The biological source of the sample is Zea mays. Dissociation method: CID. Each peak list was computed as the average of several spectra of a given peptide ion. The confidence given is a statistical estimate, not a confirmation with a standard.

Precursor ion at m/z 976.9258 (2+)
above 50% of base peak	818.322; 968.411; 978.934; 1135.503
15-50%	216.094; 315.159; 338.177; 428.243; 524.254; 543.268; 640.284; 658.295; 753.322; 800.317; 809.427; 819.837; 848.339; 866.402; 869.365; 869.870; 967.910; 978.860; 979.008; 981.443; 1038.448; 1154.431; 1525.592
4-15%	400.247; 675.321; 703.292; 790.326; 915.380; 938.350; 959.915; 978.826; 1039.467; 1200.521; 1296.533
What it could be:
  SQVLDDC(+57.02)PGDLNDWYR (prob. 0.99)
Theoretical neutral mass: 1951.8370 Da
Cleavages seen: 12 of 15
Stretches of unproven order: S1-Q2, N12-D13, Y15-R16
Fragment annotation: 216.094 b(2), 315.159 b(3), 338.177 y(2), 400.247 a(4), 428.243 b(4), 524.254 y(3), 543.268 b(5), 640.284 b(6)-H2O, 658.295 b(6), 753.322 y(5), 790.326 a(7), 800.317 b(7)-H2O, 818.322 b(7), 819.837 y(13)²⁺, 866.402 y(6), 869.365 y(14)²⁺, 869.870 y(14)²⁺ 13C, 915.380 b(8), 967.910 p-H2O²⁺, 968.411 p-NH3²⁺, 981.443 y(7), 1038.448 y(8), 1039.467 y(8) 13C, 1135.503 y(9), 1200.521 b(11), 1296.533 b(12)-H2O, 1525.592 y(12)